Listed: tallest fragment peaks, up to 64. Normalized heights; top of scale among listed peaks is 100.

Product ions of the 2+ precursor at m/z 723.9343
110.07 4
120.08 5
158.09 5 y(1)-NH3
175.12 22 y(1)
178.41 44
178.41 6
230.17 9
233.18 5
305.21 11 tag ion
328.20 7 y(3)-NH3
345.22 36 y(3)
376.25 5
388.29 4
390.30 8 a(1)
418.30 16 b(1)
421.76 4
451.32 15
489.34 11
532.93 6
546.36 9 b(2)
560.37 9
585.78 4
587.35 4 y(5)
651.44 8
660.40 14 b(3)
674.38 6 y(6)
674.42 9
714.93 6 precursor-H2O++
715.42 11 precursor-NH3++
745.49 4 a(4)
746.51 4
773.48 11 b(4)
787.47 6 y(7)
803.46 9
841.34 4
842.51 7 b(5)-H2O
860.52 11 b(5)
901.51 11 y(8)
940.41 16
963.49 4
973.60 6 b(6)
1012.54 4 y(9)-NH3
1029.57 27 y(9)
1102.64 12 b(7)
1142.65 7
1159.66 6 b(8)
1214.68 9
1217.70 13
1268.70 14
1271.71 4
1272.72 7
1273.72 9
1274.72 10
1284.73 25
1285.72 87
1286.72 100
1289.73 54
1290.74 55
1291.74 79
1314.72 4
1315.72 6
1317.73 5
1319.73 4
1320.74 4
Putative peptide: [TMTpro]-LQNLSLEGLR
Confidence: confident
PTMs: a TMTpro tag on the N-terminus; Theoretical neutral mass: 1445.8527 Da; Matched intensity: 28%; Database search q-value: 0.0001; Observed mass: 1445.854 Da; Residues the ladder does not order: none

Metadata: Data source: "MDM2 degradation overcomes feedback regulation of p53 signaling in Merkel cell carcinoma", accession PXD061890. Sample origin: Homo sapiens. The digest was prepared with trypsin. Spectra were acquired by HCD fragmentation; the instrument was Orbitrap Fusion Lumos.